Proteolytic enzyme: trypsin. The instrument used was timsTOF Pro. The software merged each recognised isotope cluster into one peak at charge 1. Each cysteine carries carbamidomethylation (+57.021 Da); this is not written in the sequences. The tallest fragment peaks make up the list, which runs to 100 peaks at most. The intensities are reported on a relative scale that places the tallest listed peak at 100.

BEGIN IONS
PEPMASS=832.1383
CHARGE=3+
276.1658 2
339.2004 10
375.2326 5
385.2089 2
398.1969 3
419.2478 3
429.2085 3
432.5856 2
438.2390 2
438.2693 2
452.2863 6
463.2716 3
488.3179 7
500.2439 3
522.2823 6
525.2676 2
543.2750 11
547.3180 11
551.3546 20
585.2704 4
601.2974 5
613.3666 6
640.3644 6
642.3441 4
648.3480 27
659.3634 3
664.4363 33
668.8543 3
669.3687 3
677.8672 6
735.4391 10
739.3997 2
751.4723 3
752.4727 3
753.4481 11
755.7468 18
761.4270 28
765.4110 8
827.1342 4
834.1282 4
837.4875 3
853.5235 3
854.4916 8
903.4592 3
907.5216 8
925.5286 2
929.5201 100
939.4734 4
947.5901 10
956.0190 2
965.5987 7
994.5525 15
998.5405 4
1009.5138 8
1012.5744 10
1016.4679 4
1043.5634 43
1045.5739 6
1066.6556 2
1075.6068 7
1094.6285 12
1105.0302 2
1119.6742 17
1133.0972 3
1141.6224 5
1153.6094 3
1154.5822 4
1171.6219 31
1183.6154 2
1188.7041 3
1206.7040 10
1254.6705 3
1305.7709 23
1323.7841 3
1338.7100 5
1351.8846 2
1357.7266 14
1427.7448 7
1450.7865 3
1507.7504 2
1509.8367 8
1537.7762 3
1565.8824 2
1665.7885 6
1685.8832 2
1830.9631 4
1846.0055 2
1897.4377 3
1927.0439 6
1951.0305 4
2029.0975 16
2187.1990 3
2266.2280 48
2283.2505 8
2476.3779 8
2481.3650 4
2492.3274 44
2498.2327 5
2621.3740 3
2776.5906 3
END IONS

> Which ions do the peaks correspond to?
* 276.1658 = y2
* 375.2326 = y3
* 488.3179 = y4
* 648.3480 = y5
* 761.4270 = y6
* 929.5201 = y8
* 1043.5634 = y9
* 522.2823 = y9 2+
* 1171.6219 = y10
* 1357.7266 = y12
* 765.4110 = y14 2+
* 1830.9631 = y17
* 1141.6224 = y21 2+
* 438.2693 = b4
* 551.3546 = b5
* 664.4363 = b6
* 751.4723 = b7
* 965.5987 = b9
* 1066.6556 = b10
* 1323.7841 = b13
* 1565.8824 = b15
* 1153.6094 = y10-H2O
* 1927.0439 = y18-NH3
* 947.5901 = b9-H2O
* 1119.6742 = b11-H2O
* 1206.7040 = b12-H2O
* 1305.7709 = b13-H2O
* 339.2004 = int(LPQ)
* 429.2085 = int(SVQN)
* 452.2863 = int(LPQL)
* 640.3644 = int(PQLIST)

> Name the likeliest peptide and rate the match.
VLPQLISTITASVQNPALCLVTR
Reliability: high
Other candidates: none in contention

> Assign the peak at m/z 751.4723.
The identity of the m/z 751.4723 peak is b7: the first 7 residues (VLPQLIS), charge 1+.

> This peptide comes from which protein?
Stalled ribosome sensor GCN1 (Gcn1, E9PVA8), residues 738 to 760.